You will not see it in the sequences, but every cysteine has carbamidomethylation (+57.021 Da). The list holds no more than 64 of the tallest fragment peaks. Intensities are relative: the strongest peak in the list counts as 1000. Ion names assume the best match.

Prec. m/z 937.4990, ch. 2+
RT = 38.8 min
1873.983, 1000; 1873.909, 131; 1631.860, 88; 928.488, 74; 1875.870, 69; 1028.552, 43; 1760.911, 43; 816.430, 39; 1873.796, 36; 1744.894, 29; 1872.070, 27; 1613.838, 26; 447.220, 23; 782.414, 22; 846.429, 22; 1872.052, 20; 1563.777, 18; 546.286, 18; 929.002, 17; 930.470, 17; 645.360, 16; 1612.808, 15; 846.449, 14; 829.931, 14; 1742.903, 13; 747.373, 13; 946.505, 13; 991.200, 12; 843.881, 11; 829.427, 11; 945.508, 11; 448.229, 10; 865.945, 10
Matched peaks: 447.220 y4 | 546.286 y5 +V | 645.360 y6 +V | 782.414 y7 +H | 1028.552 y9 +VF | 1631.860 y14 | 816.430 y14++ | 1760.911 y15 +E | 747.373 b6 | 846.429 b7 +V | 945.508 b8 +V | 1613.838 b14 | 1742.903 y15-H2O | 928.488 precursor-H2O++ | 1873.983 precursor | 946.505 b8 M+1
Rank 1: IEKDNFVVFHVVGENK
Est. probability: 99%
Next best: -
PTMs: none; Chemical formula: C86H132N22O25; Monoisotopic mass: 1872.9734 Da; Error: +5.4 ppm; Explained intensity: 76%; Bond coverage: 10 of 15; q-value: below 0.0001; Precursor neutral mass: 1872.983 Da; Order taken from the database: K3-F6, G13-E14, N15-K16

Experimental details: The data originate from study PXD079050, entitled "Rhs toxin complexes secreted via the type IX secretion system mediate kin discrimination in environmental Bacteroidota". Organism: Chryseobacterium nematophagum. Protease used: trypsin. MS instrument: timsTOF HT.